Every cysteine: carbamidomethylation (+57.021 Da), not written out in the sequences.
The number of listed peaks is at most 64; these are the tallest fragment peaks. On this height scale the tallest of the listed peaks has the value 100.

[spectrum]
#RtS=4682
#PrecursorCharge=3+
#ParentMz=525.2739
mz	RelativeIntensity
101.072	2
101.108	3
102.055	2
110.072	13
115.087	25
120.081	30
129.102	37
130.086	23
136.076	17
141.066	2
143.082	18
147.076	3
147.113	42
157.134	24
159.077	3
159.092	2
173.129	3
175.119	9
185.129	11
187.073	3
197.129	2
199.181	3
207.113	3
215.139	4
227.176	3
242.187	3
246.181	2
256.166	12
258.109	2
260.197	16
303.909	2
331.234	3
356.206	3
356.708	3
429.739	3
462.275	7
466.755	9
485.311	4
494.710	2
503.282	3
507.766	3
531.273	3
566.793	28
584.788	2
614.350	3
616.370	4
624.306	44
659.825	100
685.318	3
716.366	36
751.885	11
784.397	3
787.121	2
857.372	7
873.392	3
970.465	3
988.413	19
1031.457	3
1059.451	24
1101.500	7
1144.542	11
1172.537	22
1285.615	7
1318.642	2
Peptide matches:
1. AAIADAEQRGEMALK - very strong, 99%
Modifications: none; Formula: C65H112N20O23S; Theoretical neutral mass: 1572.7930 Da; Observed mass: 1572.800 Da
Labelled peaks: imm. Q at 101.072, imm. K at 101.108, imm. E at 102.055, a2 at 115.087, y1-H2O at 129.102, y1-NH3 at 130.086, b2 at 143.082, y1 at 147.113, int(AI-CO) at 157.134, int(AD-CO) at 159.077, int(AI) at 185.129, int(AD) at 187.073, y2-H2O at 242.187, b3 at 256.166, int(EQ) at 258.109, y2 at 260.197, y3 at 331.234, y4 at 462.275, y8^2 at 466.755, y9^2 at 531.273, y10^2 at 566.793, y11^2 at 624.306, y12^2 at 659.825, y13^2 at 716.366, y14^2 at 751.885, y12 at 1318.642

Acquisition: This sample is of Homo sapiens origin. Experimental condition: material: stimulated saliva; extract: LysC and trypsin digest; method: nano-LC C18 reversed phase, Q Exactive HF, top12 DDA HCD. Spectra were acquired by HCD fragmentation.